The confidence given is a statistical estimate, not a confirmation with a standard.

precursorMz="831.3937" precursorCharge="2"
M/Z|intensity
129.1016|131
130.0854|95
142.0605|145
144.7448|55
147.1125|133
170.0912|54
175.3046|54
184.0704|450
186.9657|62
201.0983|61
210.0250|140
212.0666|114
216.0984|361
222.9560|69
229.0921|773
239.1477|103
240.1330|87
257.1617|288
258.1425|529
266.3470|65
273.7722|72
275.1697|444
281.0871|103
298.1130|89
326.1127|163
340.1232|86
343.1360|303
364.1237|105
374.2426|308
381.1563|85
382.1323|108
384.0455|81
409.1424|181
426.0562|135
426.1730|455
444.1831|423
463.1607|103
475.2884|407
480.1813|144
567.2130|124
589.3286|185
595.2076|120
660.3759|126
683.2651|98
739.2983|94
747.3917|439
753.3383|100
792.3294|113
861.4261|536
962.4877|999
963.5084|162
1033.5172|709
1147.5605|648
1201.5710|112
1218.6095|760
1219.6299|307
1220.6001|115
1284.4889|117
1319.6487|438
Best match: [Carbamidomethyl]-GNNTANATNSANTVQK [0.65]
Peak identities: 147.1125 (y1) | 275.1697 (y2) | 374.2426 (y3) | 475.2884 (y4) | 589.3286 (y5) | 660.3759 (y6) | 747.3917 (y7) | 861.4261 (y8) | 962.4877 (y9) | 1033.5172 (y10) | 1147.5605 (y11) | 1218.6095 (y12) | 1319.6487 (y13) | 229.0921 (b2) | 343.1360 (b3) | 444.1831 (b4) | 129.1016 (y1-H2O) | 130.0854 (y1-NH3) | 257.1617 (y2-H2O) | 258.1425 (y2-NH3) | 1201.5710 (y12-NH3) | 212.0666 (b2-NH3) | 326.1127 (b3-NH3) | 426.1730 (b4-H2O) | 683.2651 (b7-NH3) | 201.0983 (a2) | 216.0984 (NT internal)

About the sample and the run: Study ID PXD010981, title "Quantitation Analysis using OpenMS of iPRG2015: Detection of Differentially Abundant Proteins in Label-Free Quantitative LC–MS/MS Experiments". Species: Saccharomyces cerevisiae. Sample details: strain: S288c (ATCC 204508); material: tryptic digest of whole cells with spiked-in protein digests; spike-in mixture: sample 1. The peptides come from proteins digested with trypsin. Mass spectrometer: Q Exactive. Fragmentation method: HCD.